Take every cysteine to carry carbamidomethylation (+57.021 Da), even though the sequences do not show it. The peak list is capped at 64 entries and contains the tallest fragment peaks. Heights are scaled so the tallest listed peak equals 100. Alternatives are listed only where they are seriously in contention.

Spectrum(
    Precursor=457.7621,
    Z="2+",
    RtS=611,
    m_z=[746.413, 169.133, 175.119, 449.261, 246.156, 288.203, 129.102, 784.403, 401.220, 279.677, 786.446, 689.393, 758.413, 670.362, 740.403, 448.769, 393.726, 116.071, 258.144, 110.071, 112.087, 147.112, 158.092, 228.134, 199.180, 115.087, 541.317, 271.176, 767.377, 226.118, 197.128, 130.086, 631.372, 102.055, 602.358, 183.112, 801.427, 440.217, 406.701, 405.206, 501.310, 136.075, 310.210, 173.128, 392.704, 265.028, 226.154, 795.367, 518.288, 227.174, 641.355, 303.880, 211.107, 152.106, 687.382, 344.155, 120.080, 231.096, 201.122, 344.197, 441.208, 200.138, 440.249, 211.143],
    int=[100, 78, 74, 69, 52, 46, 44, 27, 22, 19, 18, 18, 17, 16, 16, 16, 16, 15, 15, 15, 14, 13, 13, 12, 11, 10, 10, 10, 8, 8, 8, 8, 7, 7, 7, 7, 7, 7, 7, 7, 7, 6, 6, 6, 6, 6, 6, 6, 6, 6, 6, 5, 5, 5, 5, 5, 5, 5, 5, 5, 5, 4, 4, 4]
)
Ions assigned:
175.12	y1
288.20	y2
279.68	y4^2
687.38	y5
344.20	y5^2
801.43	y6
401.22	y6^2
228.13	b2
740.40	b6
158.09	y1-NH3
271.18	y2-NH3
541.32	y4-NH3
670.36	y5-NH3
784.40	y6-NH3
392.70	y6-NH3^2
211.11	b2-NH3
200.14	a2
102.06	immonium E
112.09	immonium R-NH3
Putative peptide: LNENRIR
Assignment confidence: 50%
Not ruled out: LNENLRR (prob. 45%)
Another sequence also explains some of the peaks.
Observed mass: 913.510 Da

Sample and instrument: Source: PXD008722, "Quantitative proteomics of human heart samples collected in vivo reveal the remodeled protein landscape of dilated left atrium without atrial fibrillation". The sample is from Homo sapiens. Recorded for this sample: material: right atrium biopsy; clinical group: mitral valve regurgitation; fraction: 9. The peptides come from proteins digested with trypsin. Which instrument and fragmentation? Q Exactive and HCD.